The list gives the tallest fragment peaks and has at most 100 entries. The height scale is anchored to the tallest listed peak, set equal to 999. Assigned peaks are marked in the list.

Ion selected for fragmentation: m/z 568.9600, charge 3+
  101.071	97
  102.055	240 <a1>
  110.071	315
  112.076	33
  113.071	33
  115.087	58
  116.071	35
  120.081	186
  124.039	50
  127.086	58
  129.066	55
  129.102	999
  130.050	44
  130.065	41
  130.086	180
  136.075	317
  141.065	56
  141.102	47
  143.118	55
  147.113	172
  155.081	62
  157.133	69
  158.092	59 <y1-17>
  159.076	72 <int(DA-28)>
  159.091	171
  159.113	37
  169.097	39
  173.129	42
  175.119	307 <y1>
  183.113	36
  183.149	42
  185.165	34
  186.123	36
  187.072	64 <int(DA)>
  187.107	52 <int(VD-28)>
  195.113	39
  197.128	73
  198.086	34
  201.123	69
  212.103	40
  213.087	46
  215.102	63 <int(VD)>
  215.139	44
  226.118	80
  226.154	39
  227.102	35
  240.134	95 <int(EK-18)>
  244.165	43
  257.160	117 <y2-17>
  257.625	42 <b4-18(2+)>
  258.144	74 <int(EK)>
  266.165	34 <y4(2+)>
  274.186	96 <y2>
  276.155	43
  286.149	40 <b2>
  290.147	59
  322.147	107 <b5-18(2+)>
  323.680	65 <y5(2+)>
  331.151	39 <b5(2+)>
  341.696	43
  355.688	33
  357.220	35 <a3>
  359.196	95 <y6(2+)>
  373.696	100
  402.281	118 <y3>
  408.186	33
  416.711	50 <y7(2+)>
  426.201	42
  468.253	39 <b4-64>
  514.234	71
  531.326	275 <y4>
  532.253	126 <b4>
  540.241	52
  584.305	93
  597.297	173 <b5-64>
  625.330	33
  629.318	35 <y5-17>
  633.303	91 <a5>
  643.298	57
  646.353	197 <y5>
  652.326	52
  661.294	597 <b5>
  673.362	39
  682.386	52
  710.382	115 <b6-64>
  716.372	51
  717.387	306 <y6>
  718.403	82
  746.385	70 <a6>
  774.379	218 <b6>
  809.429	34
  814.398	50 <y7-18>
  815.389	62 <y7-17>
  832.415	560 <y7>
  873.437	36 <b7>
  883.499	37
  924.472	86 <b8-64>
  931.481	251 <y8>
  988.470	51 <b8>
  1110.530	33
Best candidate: ERVM[+15.9949]EIVDADEKVR
ID confidence: 99%
Mass error: +4.1 ppm
Precursor neutral mass: 1703.858 Da
Residues whose order the peaks leave open: E1-R2, V3-M4

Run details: The origin of the sample is Homo sapiens. Conditions of this sample: material: peripheral blood mononuclear cells; treatment: inflammatory stimulation; extract: nuclear proteins; method: Q Exactive LC-MS/MS. Proteins were subjected to digestion with trypsin. Fragmented using HCD.